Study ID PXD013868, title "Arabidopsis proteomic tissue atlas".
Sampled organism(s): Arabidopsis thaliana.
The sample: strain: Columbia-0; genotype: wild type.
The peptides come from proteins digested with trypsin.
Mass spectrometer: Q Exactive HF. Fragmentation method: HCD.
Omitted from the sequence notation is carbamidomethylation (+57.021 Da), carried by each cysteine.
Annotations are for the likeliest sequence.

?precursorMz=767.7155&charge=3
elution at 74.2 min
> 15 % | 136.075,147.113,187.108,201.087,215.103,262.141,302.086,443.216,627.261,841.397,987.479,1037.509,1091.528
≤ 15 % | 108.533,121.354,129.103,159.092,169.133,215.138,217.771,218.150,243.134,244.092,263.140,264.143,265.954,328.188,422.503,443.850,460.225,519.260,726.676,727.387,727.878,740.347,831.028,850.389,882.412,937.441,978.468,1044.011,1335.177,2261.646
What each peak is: 215.103 = b2, 187.108 = a2, 987.479 = y18^2, 1037.509 = y9, 627.261 = y5, 147.113 = y1, 1091.528 = y10-NH3, 841.397 = y7, 136.075 = immonium Y, 262.141 = y2, 978.468 = y18-H2O^2, 129.103 = y1-H2O, 328.188 = b3, 1044.011 = y19^2, 519.260 = y9^2, 215.138 = internal TI, 740.347 = y6, 882.412 = y16^2
Top candidate: DVLPINDHTSTAPVTISYDDK
P(correct): 0.90
Monoisotopic mass: 2300.1172 Da
Observed mass: 2300.125 Da
Residues whose order the peaks leave open: D1-V2, P4-I5, N6-A12, P13-V14, S17-D19